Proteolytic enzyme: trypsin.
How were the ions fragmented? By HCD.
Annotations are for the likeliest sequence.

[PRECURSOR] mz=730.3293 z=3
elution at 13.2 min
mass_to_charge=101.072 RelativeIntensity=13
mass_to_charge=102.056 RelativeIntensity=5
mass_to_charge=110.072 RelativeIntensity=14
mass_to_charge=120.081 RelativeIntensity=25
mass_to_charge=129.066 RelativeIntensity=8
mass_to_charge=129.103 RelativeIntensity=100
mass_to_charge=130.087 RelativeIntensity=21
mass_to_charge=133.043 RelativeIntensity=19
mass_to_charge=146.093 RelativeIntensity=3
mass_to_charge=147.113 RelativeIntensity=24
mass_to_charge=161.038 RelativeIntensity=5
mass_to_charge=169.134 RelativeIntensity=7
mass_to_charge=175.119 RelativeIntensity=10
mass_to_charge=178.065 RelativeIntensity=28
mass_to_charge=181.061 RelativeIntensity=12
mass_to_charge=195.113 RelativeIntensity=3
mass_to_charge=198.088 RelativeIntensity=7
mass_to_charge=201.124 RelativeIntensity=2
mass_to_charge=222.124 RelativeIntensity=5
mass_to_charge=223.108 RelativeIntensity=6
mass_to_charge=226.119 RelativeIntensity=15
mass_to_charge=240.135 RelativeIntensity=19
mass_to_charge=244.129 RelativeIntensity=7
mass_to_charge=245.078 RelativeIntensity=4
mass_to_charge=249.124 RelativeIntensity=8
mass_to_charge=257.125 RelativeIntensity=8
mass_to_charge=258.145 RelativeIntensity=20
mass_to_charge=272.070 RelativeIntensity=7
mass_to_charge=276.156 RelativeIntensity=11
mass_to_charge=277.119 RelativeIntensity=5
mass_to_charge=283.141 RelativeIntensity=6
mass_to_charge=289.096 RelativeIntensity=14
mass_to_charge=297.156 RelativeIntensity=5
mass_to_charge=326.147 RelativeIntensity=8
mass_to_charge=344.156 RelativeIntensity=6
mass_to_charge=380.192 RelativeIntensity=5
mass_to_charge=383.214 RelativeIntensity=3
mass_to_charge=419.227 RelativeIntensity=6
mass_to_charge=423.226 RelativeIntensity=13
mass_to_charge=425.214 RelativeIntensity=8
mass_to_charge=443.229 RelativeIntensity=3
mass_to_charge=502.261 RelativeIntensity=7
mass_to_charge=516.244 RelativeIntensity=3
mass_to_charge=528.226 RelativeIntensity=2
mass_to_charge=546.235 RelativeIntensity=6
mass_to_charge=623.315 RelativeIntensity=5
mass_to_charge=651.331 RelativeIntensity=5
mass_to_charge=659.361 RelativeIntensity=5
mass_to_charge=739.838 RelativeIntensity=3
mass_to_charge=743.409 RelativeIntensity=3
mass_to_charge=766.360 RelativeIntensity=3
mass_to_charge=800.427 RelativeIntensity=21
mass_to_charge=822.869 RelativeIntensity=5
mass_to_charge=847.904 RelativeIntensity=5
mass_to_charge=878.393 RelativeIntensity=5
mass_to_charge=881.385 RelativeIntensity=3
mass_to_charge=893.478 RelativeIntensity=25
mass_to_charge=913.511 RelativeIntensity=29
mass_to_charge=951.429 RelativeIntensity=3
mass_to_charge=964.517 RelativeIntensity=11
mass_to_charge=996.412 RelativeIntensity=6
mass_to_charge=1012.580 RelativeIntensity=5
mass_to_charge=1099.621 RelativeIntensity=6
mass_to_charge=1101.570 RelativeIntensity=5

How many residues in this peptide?
17 residues long.

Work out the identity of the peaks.
y1 at 147.113; y2 at 276.156; y3 at 423.226; y5 at 651.331; y6 at 766.360; y7 at 881.385; y8 at 996.412; b2 at 289.096; b4 at 546.235; y1-18 at 129.103; y1-17 at 130.087; y2-18 at 258.145; y12-18(2+) at 739.838; y14-17(2+) at 878.393; b2-17 at 272.070; b4-18 at 528.226; a1 at 133.043; immonium Q at 101.072; immonium E at 102.056; immonium F at 120.081

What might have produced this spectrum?
C(+57.02)QKEFEKDKDDDEVFEK
P(correct): 0.99

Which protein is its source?
Eukaryotic translation initiation factor 4 gamma 1 (EIF4G1, Q04637), residues 847 to 863.

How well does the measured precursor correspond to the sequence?
Using the theoretical m/z of 730.3283, one obtains an error of +1.4 ppm.

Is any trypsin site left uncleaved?
Missed cleavages: 3; C-terminal to K3, K7 and K9.